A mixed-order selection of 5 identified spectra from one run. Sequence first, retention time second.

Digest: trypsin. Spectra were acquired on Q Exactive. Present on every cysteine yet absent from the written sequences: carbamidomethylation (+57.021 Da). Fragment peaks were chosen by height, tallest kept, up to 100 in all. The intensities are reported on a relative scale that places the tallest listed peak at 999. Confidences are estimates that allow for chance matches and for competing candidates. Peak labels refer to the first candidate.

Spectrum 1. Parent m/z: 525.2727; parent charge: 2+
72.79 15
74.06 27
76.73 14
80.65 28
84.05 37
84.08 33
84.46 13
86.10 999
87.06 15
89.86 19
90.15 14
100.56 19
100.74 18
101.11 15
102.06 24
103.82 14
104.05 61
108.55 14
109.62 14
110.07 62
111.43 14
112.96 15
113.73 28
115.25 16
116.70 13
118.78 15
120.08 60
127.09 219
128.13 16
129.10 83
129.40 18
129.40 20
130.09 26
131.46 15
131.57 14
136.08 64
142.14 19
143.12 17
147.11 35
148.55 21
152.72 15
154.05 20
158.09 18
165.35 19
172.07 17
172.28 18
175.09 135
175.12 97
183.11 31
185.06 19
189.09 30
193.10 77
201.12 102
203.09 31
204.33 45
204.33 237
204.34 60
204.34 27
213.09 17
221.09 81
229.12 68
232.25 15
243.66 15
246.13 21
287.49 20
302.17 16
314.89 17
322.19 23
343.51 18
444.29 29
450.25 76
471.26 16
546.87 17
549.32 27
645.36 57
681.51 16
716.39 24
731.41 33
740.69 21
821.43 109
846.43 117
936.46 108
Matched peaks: L/I immonium = 86.10, y7 = 821.43, y8 = 936.46, a2 = 201.12, y1 = 175.12, y3 = 450.25, b2 = 229.12, F immonium = 120.08, Q-17 immonium = 84.05, T immonium = 74.06, y4 = 549.32, y2 = 322.19, y1-17 = 158.09, GN internal = 172.07, N immonium = 87.06
Putative peptide: IDGNTVQFR
Probability correct: 0.99
Recorded at 44.0 min

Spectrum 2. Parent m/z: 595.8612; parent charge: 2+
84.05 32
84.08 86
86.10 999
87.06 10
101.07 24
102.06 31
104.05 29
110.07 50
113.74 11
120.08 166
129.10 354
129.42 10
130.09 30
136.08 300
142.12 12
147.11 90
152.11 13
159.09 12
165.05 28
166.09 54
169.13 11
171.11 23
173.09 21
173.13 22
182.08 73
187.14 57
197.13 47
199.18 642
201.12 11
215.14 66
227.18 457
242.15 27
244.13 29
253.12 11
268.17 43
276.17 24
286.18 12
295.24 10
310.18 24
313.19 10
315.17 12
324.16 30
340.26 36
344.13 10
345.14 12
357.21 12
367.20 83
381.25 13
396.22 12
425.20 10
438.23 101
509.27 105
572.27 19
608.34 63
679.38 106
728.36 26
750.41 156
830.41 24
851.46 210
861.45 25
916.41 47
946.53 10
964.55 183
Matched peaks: L/I immonium = 86.10, a2 = 199.18, b2 = 227.18, y1-18 = 129.10, Y immonium = 136.08, y9 = 851.46, y10 = 964.55, y8 = 750.41, y7 = 679.38, y5 = 509.27, y4 = 438.23, y1 = 147.11, K-17 immonium = 84.08, y3 = 367.20, LT internal = 215.14, y6 = 608.34, LT-28 internal = 187.14, LT-18 internal = 197.13, LTA-18 internal = 268.17, b3 = 340.26, y1-17 = 130.09, TAA internal = 244.13, AAV internal = 242.15, y2 = 310.18, AV internal = 171.11, TA internal = 173.09, LTA internal = 286.18, LTAA internal = 357.21, AAVA internal = 313.19, y10-18 = 946.53
Putative peptide: LLLTAAVAAGYK
Probability correct: 0.99
Recorded at 71.1 min

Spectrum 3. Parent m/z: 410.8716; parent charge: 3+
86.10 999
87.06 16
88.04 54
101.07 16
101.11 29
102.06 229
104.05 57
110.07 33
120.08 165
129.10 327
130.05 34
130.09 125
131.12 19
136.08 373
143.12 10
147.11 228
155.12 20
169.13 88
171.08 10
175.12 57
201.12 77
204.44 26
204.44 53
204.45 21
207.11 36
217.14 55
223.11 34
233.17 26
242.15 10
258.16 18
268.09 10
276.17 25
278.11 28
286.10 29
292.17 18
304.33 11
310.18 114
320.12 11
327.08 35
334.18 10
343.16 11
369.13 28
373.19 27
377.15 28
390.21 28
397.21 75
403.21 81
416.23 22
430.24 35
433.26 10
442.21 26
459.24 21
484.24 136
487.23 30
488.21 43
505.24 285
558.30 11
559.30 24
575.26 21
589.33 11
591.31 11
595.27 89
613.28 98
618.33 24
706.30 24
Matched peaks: L/I immonium = 86.10, Y immonium = 136.08, y1-18 = 129.10, b4 = 505.24, E immonium = 102.06, y1 = 147.11, F immonium = 120.08, y4 = 484.24, y1-17 = 130.09, y2 = 310.18, y5 = 613.28, y5-18 = 595.27, y3 = 397.21, D immonium = 88.04, b4-17 = 488.21, b4-18 = 487.23, a1 = 101.11, b3 = 390.21, FND internal = 377.15, b3-17 = 373.19, b2 = 276.17, b5 = 618.33, y2-18 = 292.17, b2-18 = 258.16, N immonium = 87.06, NDL internal = 343.16
Putative peptide: KFNDLESSYK
Probability correct: 0.99
Recorded at 40.8 min

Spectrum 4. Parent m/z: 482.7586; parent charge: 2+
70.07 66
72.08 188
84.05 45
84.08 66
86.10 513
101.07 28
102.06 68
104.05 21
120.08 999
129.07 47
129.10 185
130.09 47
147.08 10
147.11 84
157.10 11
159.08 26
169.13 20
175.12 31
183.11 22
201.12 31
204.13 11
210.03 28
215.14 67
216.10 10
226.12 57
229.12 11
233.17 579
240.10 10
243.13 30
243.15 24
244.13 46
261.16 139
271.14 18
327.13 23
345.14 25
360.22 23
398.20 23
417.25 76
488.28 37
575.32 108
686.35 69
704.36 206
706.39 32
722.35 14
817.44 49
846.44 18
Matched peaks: F immonium = 120.08, a2 = 233.17, L/I immonium = 86.10, b7 = 704.36, V immonium = 72.08, y1-18 = 129.10, y6 = 575.32, y1 = 147.11, y4 = 417.25, b7-18 = 686.35, E immonium = 102.06, LE-28 internal = 215.14, K-17 immonium = 84.08, y8 = 817.44, AG internal = 129.07, y1-17 = 130.09, y2-17 = 244.13, E-18 immonium = 84.05, y5 = 488.28, LE internal = 243.13, AG-28 internal = 101.07, SA internal = 159.08, ESAG internal = 345.14, y2-18 = 243.15, y3 = 360.22, GVN internal = 271.14, GV internal = 157.10, SAG internal = 216.10
Putative peptide: FLESAGVNK
Probability correct: 0.99
Recorded at 38.4 min

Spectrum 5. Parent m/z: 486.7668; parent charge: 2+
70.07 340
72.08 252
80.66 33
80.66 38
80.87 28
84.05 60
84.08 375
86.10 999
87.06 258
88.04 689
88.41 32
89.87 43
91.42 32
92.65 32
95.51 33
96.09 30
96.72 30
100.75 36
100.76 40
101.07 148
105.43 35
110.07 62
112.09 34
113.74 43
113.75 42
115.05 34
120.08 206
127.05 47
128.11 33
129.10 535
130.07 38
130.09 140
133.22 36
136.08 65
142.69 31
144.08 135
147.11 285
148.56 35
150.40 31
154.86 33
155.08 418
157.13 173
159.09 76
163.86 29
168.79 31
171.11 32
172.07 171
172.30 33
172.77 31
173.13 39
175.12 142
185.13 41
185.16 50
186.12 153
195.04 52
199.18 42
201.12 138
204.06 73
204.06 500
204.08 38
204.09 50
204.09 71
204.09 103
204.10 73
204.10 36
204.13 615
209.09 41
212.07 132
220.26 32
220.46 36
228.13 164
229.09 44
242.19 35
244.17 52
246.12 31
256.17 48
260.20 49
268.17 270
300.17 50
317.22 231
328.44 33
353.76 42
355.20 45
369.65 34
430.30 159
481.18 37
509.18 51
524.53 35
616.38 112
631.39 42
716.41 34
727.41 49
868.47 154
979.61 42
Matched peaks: L/I immonium = 86.10, y2 = 204.13, y1-18 = 129.10, K-17 immonium = 84.08, y1 = 147.11, a1 = 87.06, y3 = 317.22, b2 = 172.07, y4 = 430.30, y2-18 = 186.12, Q immonium = 101.07, y1-17 = 130.09, a2 = 144.08, b3-17 = 212.07, y5 = 616.38, W immonium = 159.09, Q-17 immonium = 84.05, y6-17 = 727.41, b3 = 229.09
Putative peptide: NGGQWLIGK
Probability correct: 0.99
Recorded at 57.0 min